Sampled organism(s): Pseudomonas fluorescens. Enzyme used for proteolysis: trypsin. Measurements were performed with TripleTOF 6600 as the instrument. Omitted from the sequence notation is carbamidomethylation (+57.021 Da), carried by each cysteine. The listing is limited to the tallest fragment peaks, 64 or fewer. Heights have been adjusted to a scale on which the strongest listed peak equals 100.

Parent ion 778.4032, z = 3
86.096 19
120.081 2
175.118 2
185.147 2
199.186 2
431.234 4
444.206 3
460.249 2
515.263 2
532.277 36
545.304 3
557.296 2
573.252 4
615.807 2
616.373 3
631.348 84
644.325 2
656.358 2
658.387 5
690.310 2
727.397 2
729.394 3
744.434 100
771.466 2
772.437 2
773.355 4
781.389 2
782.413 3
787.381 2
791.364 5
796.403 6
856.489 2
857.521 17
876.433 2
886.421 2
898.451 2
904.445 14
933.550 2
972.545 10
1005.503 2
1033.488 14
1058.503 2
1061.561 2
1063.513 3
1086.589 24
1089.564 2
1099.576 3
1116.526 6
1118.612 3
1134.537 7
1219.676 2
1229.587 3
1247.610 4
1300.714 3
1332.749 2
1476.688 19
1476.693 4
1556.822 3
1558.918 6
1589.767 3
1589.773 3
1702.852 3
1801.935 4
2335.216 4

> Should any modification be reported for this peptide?
No modifications to list.

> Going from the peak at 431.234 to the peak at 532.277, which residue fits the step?
Observed 101.043, residue mass 101.048, matched to threonine (T).

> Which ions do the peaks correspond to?
175.118 -> y1, 431.234 -> y3, 532.277 -> y4, 631.348 -> y5, 744.434 -> y6, 857.521 -> y7, 972.545 -> y8, 1086.589 -> y9, 1300.714 -> y11, 460.249 -> b4, 690.310 -> b6, 791.364 -> b7, 904.445 -> b8, 1033.488 -> b9, 1134.537 -> b10, 1247.610 -> b11, 1476.688 -> b13, 1589.767 -> b14, 1702.852 -> b15, 1801.935 -> b16, 515.263 -> y4-NH3, 727.397 -> y6-NH3, 773.355 -> b7-H2O, 886.421 -> b8-H2O, 1116.526 -> b10-H2O, 1229.587 -> b11-H2O, 444.206 -> internal TLND, 86.096 -> immonium L/I, 120.081 -> immonium F

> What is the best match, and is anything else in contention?
LAFQDDTIETLNDILVTQQR, 99%

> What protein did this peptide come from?
Protein SlyX homolog (slyX, C3JYT7), residues 14 to 33.

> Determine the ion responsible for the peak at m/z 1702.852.
m/z 1702.852 is b15: the first 15 residues (LAFQDDTIETLNDIL), charge 1+.

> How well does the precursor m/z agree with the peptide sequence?
m/z (calc) = 778.4043; error = -1.4 ppm.

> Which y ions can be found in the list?
y1, y3, y4, y5, y6, y7, y8, y9 and y11.